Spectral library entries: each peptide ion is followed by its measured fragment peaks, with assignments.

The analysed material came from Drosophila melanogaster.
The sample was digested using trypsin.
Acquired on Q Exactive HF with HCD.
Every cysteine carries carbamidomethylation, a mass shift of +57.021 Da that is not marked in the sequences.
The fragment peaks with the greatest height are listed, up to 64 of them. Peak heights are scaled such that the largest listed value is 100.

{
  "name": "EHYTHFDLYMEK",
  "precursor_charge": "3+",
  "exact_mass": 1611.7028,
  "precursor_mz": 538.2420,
  "masses": [136.076, 120.081, 249.098, 143.118, 221.104, 130.087, 219.251, 129.103, 311.640, 147.113, 456.685, 267.109, 903.471, 173.129, 258.145, 912.361, 788.443, 1025.448, 798.370, 301.059, 276.156, 945.438, 201.124, 407.197, 570.259, 541.756, 465.691, 175.119, 513.219, 532.237, 812.463, 299.063, 840.408, 683.342, 240.134, 171.112, 176.082, 219.224, 545.338, 401.170, 501.314, 417.035, 392.181, 239.114, 876.460, 600.382, 452.237, 513.730, 430.174, 325.636, 664.275, 159.091, 522.233, 976.489, 670.295, 300.062, 747.415, 650.267, 207.112, 229.118, 775.383, 240.097, 204.077, 384.166],
  "heights": [100, 91, 75, 74, 62, 57, 57, 56, 53, 49, 47, 44, 39, 38, 37, 31, 30, 29, 28, 27, 26, 26, 24, 24, 24, 23, 21, 20, 20, 19, 19, 19, 18, 18, 17, 17, 17, 17, 16, 16, 16, 15, 15, 15, 15, 15, 15, 14, 14, 14, 13, 12, 11, 11, 8, 8, 8, 8, 8, 8, 7, 7, 7, 7],
  "assignment": ["imm Y", "imm F", "b2-H2O", "", "", "y1-NH3", "", "y1-H2O", "", "y1", "b7-H2O++", "b2", "", "", "y2-H2O", "b7-H2O", "", "b8-H2O", "y6", "", "y2", "y7", "", "y3", "y4", "y8++", "b7++", "", "", "precursor-H2O+++", "", "", "", "y5", "", "", "", "", "", "", "", "", "DLY internal", "a2", "", "", "", "", "b3", "b5-H2O++", "", "", "b8++", "", "", "", "", "b5-H2O", "", "DL internal", "", "", "", ""]
}
Confidence: 99%